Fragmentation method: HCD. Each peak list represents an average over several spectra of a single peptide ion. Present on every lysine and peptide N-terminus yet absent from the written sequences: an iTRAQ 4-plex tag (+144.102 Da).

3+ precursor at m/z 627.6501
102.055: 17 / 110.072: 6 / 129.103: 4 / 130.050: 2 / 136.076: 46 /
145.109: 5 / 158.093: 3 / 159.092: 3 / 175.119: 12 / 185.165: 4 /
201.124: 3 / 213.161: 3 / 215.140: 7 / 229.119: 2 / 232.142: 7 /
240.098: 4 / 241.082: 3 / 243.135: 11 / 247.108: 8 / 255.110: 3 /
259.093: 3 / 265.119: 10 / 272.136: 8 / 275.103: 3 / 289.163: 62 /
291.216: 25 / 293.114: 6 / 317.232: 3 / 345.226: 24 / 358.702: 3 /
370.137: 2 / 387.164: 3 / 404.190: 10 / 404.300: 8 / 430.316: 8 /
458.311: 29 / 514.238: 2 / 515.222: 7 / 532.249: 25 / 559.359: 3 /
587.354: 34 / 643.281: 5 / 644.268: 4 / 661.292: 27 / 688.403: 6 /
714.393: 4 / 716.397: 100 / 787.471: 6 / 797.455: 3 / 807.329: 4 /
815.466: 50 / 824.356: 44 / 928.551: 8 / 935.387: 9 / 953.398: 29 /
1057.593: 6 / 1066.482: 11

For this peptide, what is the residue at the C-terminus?
R, arginine.

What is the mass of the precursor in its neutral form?
Taking the proton mass 1.00728 off the m/z and then multiplying by 3 gives 1879.928 Da.

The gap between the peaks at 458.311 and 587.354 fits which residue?
It works out to 129.043, which fits glutamate (E) (residue mass 129.043).

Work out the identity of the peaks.
y1 = 175.119; y2 = 289.163; y3 = 404.190; y4 = 532.249; y5 = 661.292; y6 = 824.356; y7 = 953.398; y8 = 1066.482; b1 = 232.142; b2 = 345.226; b3 = 458.311; b4 = 587.354; b5 = 716.397; b6 = 815.466; b7 = 928.551; b8 = 1057.593; y1-NH3 = 158.093; y2-NH3 = 272.136; y3-NH3 = 387.164; y4-H2O = 514.238; y4-NH3 = 515.222; y5-H2O = 643.281; y5-NH3 = 644.268; y6-NH3 = 807.329; y7-H2O = 935.387; b6-H2O = 797.455; a2 = 317.232; a3 = 430.316; a4 = 559.359; a5 = 688.403; a6 = 787.471; int VL-CO = 185.165; int EV-CO = 201.124; int VL = 213.161; int IE-CO = 215.140; int EV = 229.119; int EE-H2O = 241.082; int IE = 243.135; int EE = 259.093; int EY-CO = 265.119; int EY-H2O = 275.103; int EY = 293.114; immonium E = 102.055; immonium Y = 136.076; tag ion = 145.109

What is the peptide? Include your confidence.
SLIEEVLEYEQDNR
Match probability: 99%

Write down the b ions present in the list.
b1, b2, b3, b4, b5, b6, b7 and b8.